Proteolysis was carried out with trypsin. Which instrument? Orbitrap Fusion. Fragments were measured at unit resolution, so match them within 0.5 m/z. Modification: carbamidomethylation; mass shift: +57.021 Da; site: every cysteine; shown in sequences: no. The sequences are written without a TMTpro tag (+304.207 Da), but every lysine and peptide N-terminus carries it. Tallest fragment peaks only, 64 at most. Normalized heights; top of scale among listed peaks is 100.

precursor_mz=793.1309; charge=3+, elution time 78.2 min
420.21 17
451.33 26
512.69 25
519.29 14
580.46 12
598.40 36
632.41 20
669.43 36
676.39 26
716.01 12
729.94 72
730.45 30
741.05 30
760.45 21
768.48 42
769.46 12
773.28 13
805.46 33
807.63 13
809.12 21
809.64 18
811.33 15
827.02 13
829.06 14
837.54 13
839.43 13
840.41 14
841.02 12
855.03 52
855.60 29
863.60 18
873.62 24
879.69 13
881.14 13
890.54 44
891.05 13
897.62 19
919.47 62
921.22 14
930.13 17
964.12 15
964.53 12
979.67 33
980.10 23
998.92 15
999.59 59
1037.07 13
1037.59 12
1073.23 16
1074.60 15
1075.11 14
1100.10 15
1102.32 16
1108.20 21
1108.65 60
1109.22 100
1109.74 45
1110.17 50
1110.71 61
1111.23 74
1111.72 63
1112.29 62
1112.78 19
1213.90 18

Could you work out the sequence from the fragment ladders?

Precursor at m/z 793.1309 and 3+, hence neutral mass 2376.371 Da.

The y series is read from the C-terminus and starts from water plus a proton (19.018):
y1 451.33: +432.31 = K(+304.21)
y2 598.40: +147.07 = F
y3 669.43: +71.03 = A
y4 768.48: +99.05 = V
y5 897.62: +129.14 = E
Delta (MH+ - last y): 1479.76 = a gap that this step does not resolve

Take a proton (1.007) as the start and read the b series from the N-terminus:
b1 420.21: +419.20 = D with the terminal +304.21
b2 519.29: +99.08 = V
b3 632.41: +113.12 = L/I
b ion 919.47: +287.06 = a mass that would fit M + R, or T + W

From b 919.47, y 897.62 and the neutral mass: 561.30 = a mass that would fit E + K(+304.21)

The steps fix DVL[gap 287.06][gap 561.30]EVAFK, where a mass stands for residues that they leave open. Mass does not tell L from I, so L stands for either.

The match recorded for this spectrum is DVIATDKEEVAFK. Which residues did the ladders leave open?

287.06: ATD, 287.112 by calculation
561.30: K(+304.21)E, 561.345 by calculation
Calculated mass 2376.372 Da; observed 2376.371 Da.

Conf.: almost certain, 99%
Peak identities: 451.33 y1, 598.40 y2, 669.43 y3, 768.48 y4, 897.62 y5, 729.94 y7 2+, 873.62 y10 2+, 930.13 y11 2+, 979.67 y12 2+, 420.21 b1, 519.29 b2, 632.41 b3, 919.47 b6, 676.39 b7 2+, 741.05 b8 2+, 805.46 b9 2+, 855.03 b10 2+, 890.54 b11 2+, 964.12 b12 2+, 769.46 y4 M+1